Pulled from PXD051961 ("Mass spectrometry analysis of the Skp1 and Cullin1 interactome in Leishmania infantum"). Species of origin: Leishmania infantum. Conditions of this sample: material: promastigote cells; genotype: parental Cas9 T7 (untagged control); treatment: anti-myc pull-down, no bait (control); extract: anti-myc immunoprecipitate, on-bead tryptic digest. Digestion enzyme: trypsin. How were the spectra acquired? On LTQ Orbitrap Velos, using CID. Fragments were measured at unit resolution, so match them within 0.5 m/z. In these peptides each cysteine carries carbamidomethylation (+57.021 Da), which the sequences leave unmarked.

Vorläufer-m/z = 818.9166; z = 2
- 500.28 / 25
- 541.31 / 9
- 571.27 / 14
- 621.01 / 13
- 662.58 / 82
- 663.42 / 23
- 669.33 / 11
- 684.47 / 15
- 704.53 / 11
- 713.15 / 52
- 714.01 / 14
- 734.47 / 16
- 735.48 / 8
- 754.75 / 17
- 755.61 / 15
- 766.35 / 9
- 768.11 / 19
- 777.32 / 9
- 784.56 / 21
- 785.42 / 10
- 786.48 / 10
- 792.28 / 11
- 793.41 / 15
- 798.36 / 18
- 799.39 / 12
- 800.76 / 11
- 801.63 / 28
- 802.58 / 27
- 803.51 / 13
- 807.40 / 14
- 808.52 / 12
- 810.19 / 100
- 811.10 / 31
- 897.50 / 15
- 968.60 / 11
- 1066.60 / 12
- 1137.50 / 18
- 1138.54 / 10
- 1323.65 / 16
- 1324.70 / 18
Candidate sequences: {"VLTPEEAYYAPVER": 0.99}
Elemental formula: C75H113N17O24
Monoisotopic mass: 1635.8144 Da
Bonds covered: 7 of 13
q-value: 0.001
From protein: Delta(24(24(1)))-sterol reductase (LINF_330013700, A0A6L0XXT3)
Precursor neutral mass: 1635.819 Da
Order taken from the database: V1-L2, P4-E6, P11-R14
Peak annotations:
500.28 → y4
571.27 → y5
734.47 → y6
897.50 → y7
968.60 → y8
1323.65 → y11
662.58 → y11 2+
713.15 → y12 2+
669.33 → b6
1066.60 → b9
1137.50 → b10
810.19 → precursor-H2O 2+
735.48 → y6 isotope
1138.54 → b10 isotope